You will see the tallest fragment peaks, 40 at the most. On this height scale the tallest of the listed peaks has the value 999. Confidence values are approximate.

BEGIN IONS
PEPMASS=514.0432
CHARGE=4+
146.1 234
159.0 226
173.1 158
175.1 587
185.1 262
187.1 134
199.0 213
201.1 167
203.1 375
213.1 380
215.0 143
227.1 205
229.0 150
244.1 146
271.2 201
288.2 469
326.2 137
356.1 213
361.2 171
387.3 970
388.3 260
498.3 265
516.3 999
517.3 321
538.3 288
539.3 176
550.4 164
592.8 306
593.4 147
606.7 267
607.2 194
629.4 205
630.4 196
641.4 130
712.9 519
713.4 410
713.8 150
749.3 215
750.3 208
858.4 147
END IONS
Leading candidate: SGVEKEVEKLLPDLEVLR (prob. 0.99)
Elemental formula: C91H157N23O30 | Monoisotopic mass: 2052.1467 Da | Share of listed intensity explained: 49% | Backbone bonds with an ion: 9 of 17 | Protein match: Envoplakin (EVPL, Q92817) | Residues: 1225-1242 | Protein's organism: Homo sapiens | Observed mass: 2052.144 Da | Stretches of unproven order: S1-V3, E4-E8, K9-L10, P12-D13
Ions assigned: 175.1 [y1]; 288.2 [y2]; 387.3 [y3]; 516.3 [y4]; 629.4 [y5]; 244.1 [b3]; 858.4 [b8]; 550.4 [b10++]; 606.7 [b11++]; 713.4 [b13++]; 271.2 [y2-NH3]; 498.3 [y4-H2O]; 388.3 [y3 isotope]; 517.3 [y4 isotope]

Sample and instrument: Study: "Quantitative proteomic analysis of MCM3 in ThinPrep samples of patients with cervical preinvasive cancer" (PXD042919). The biological source of the sample is Homo sapiens. Experimental condition: material: cervical cytology cells (ThinPrep liquid-based sample); method: Orbitrap Fusion, DDA. Proteins were proteolysed with trypsin. Fragments were measured at unit resolution, so match them within 0.5 m/z.